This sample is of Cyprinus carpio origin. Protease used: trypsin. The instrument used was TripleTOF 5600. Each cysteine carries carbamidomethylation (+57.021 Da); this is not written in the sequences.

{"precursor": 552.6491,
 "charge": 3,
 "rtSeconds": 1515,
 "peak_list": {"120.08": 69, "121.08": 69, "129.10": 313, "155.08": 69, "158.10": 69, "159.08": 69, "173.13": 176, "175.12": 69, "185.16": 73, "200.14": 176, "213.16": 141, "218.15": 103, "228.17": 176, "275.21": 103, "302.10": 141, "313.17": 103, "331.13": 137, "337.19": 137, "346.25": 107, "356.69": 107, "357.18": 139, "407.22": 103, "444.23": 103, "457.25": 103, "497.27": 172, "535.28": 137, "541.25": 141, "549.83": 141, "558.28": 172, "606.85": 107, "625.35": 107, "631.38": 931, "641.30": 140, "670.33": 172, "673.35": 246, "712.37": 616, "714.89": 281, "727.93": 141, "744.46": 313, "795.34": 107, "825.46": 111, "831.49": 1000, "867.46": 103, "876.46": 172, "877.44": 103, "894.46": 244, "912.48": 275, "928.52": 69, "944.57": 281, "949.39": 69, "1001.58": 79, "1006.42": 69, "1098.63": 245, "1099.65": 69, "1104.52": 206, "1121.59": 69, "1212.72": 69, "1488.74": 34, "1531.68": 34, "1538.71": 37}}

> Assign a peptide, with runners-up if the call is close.
VKSENPGISIGDIAKK (very high)

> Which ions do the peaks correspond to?
y1-H2O 129.10 | int(PG) 155.08 | int(AK) 200.14 | b2 228.17 | y2 275.21 | y3 346.25 | b7++ 356.69 | int(GDIA) 357.18 | y11++ 549.83 | b5 558.28 | y12++ 606.85 | y6 631.38 | b7 712.37 | y14++ 714.89 | y7 744.46 | b8 825.46 | y8 831.49 | b9-H2O 894.46 | b9 912.48 | y9 944.57 | y10 1001.58 | y11 1098.63 | y12 1212.72

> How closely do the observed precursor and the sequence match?
The theoretical m/z is 552.6491, which gives an error of +0.1 ppm.

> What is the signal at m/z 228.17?
m/z 228.17: b2, the first 2 residues (VK), charge 1+.